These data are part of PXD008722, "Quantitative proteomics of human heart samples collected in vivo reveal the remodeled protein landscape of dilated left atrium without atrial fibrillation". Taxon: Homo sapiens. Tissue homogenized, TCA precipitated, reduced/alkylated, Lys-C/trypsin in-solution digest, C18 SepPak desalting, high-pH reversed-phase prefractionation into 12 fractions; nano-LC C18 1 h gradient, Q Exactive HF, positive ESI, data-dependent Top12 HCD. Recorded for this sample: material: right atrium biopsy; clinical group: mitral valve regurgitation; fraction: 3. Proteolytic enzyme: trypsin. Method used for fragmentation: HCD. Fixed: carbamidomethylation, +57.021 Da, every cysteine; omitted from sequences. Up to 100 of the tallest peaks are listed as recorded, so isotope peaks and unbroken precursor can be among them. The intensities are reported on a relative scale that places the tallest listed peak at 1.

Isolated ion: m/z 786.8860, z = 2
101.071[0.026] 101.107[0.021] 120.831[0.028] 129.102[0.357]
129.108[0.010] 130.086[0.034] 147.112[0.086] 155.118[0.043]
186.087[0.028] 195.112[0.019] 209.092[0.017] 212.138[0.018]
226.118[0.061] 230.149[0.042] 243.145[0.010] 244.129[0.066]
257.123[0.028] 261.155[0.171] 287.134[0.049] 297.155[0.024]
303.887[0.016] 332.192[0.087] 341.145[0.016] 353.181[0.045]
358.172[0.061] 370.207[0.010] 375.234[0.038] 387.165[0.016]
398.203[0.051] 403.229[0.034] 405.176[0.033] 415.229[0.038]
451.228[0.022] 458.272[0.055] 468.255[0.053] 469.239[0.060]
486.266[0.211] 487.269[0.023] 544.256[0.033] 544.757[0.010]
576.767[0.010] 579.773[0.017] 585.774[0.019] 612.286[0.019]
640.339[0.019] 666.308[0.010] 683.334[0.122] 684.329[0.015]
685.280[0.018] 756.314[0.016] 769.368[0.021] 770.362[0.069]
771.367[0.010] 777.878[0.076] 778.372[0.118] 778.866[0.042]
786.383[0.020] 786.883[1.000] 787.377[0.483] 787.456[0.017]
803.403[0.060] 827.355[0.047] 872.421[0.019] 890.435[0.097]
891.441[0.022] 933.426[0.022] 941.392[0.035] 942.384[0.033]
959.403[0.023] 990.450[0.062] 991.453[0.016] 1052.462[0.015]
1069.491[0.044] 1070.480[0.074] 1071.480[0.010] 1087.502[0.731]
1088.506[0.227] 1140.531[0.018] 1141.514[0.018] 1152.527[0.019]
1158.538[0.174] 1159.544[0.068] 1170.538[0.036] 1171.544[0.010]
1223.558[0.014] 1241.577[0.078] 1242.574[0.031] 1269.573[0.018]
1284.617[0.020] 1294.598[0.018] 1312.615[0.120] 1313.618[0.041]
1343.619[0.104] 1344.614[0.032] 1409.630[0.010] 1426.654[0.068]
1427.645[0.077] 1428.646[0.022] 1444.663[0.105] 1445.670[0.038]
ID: no reliable match